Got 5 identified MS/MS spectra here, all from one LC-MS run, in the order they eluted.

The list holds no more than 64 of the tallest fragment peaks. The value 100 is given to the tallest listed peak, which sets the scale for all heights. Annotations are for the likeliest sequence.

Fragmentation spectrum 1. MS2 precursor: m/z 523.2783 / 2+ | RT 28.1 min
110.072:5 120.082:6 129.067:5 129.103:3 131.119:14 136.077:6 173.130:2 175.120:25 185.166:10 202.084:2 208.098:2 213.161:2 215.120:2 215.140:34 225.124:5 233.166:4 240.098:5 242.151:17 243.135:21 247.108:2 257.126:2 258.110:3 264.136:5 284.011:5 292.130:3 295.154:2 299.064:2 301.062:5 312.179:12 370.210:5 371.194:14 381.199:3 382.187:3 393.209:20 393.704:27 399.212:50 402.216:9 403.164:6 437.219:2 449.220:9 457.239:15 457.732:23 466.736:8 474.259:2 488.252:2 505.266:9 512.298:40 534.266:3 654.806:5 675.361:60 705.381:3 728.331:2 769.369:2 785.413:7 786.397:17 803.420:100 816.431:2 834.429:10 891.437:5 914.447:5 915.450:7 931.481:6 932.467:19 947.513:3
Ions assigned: y1 at 175.120, y2 at 312.179, y3 at 399.212, y4 at 512.298, y5 at 675.361, y6 at 803.420, y6++ at 402.216, y7 at 932.467, y7++ at 466.736, b2 at 243.135, b3 at 371.194, b4 at 534.266, y2-NH3 at 295.154, y3-H2O at 381.199, y3-NH3 at 382.187, y6-H2O at 785.413, y6-NH3 at 786.397, y6-H2O++ at 393.209, y6-NH3++ at 393.704, y7-H2O at 914.447, y7-H2O++ at 457.732, b2-H2O at 225.124, a2 at 215.140, internal Q[+0.9840]Q at 258.110, internal QY-CO at 264.136, internal QY at 292.130, H immonium at 110.072, Y immonium at 136.077
Rank 1: IQ[+0.9840]QYISHR
ID confidence: almost certain, 99%

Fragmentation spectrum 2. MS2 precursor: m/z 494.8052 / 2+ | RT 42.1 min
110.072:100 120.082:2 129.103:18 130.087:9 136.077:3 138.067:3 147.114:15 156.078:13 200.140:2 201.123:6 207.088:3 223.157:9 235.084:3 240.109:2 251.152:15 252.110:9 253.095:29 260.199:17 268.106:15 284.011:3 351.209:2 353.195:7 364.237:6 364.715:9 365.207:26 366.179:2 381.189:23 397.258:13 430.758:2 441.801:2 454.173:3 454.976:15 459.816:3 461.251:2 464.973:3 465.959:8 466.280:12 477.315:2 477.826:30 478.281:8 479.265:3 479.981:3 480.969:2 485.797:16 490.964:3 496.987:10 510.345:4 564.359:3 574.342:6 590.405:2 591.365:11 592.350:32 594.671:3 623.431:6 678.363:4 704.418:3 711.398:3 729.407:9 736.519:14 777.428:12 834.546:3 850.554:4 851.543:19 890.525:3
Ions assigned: y1 at 147.114, y2 at 260.199, y3 at 397.258, y4 at 510.345, y5 at 623.431, y6 at 736.519, y7 at 851.543, b2 at 253.095, b3 at 366.179, b4 at 479.265, b5 at 592.350, b6 at 729.407, b6++ at 365.207, y1-H2O at 129.103, y1-NH3 at 130.087, b2-H2O at 235.084, b4-H2O at 461.251, b5-H2O at 574.342, b6-H2O at 711.398, a5 at 564.359, parent-H2O++ at 485.797, internal LH-CO at 223.157, internal LH at 251.152, internal LLH at 364.237, H immonium at 110.072
Rank 1: HN[+0.9840]LLLHLK
ID confidence: almost certain, 99%

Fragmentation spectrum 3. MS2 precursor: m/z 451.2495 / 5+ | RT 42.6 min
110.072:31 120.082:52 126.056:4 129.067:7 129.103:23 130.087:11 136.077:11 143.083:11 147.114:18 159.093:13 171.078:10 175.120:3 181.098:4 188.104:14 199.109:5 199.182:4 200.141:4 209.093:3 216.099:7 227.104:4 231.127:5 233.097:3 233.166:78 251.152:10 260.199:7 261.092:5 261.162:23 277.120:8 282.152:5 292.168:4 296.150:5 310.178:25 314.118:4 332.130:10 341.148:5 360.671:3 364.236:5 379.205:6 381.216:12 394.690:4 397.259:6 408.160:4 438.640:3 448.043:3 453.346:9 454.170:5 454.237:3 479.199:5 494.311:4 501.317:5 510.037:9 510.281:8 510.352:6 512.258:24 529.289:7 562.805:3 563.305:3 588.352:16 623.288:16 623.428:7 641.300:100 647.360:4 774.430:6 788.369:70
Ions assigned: y1 at 147.114, y2 at 260.199, y3 at 397.259, y5 at 623.428, y8++ at 494.311, y16+++ at 647.360, b2 at 216.099, y1-H2O at 129.103, y1-NH3 at 130.087, b7-H2O at 788.369, b7-H2O++ at 394.690, a2 at 188.104, internal EMA-H2O at 314.118, internal EMA at 332.130, internal PEN at 341.148, internal LLH at 364.236, H immonium at 110.072
Rank 1: NTPENLHEMAKHNLLLHLK
ID confidence: highly likely, 90%

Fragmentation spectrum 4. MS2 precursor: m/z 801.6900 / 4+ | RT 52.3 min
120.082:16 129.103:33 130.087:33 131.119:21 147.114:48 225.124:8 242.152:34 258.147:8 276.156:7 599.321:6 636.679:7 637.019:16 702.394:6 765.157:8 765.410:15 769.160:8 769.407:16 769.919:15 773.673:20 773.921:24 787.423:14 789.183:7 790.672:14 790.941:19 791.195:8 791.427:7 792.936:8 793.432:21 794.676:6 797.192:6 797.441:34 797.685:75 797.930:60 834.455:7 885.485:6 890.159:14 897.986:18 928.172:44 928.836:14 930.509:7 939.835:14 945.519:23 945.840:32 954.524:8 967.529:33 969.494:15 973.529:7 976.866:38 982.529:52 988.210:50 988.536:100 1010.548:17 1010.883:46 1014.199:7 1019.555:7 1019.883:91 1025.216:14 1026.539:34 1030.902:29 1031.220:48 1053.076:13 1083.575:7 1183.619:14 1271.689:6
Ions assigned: y1 at 147.114, y2 at 276.156, y7 at 969.494, y9 at 1183.619, y22+++ at 945.519, y23+++ at 988.210, y24+++ at 1030.902, b2 at 242.152, b8 at 1026.539, b12++ at 769.919, b14++ at 897.986, b15++ at 954.524, b15+++ at 636.679, b23+++ at 976.866, b24+++ at 1019.883, y1-H2O at 129.103, y1-NH3 at 130.087, y2-H2O at 258.147, y15-NH3++ at 967.529, b2-NH3 at 225.124, b17-NH3++ at 1053.076, parent-H2O++++ at 797.192, parent-NH3++++ at 797.441, F immonium at 120.082, b15+++ M+1 at 637.019, parent-NH3++++ M+1 at 797.685, parent-NH3++++ M+2 at 797.930, y23+++ M+1 at 988.536
Rank 1: IQQYISHRNIREQQILTLFRENFEK
ID confidence: highly likely, 90%

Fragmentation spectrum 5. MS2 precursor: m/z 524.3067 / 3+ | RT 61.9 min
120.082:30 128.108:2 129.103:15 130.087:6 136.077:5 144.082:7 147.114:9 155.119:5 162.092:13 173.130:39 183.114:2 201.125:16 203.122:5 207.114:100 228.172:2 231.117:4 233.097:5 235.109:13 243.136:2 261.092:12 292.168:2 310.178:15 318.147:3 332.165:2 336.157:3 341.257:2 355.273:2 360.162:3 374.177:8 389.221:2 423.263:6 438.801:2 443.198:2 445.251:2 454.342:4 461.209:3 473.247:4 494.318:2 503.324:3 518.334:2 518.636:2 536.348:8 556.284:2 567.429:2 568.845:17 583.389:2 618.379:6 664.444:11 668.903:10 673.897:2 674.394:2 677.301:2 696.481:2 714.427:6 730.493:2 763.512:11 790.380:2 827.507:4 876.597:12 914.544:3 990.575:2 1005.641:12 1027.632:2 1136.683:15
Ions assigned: y1 at 147.114, y2 at 310.178, y3 at 423.263, y4 at 536.348, y5 at 664.444, y6 at 763.512, y7 at 876.597, y7++ at 438.801, y8 at 1005.641, y8++ at 503.324, y9 at 1136.683, y9++ at 568.845, y10++ at 618.379, y11++ at 668.903, b2 at 235.109, b3 at 336.157, y1-H2O at 129.103, y1-NH3 at 130.087, y2-H2O at 292.168, y4-H2O at 518.334, y8-H2O++ at 494.318, b3-H2O at 318.147, b6-H2O at 677.301, b7-H2O at 790.380, a2 at 207.114, internal TV-CO at 173.130, internal TV-H2O at 183.114, internal TV at 201.125, internal VM-CO at 203.122, internal VK at 228.172, internal VM at 231.117, internal ME-CO at 233.097, internal EL at 243.136, internal ME at 261.092, internal TVM at 332.165, internal LVK at 341.257, internal KII at 355.273, internal VME at 360.162, internal MEL at 374.177, internal LVKI at 454.342, internal TVME at 461.209, internal VMEL at 473.247, F immonium at 120.082, Y immonium at 136.077
Rank 1: SFTVMELVKIIYK
ID confidence: almost certain, 99%

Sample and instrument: The specimen is from Homo sapiens. The proteins were cleaved with trypsin. Fragment ions were generated by HCD.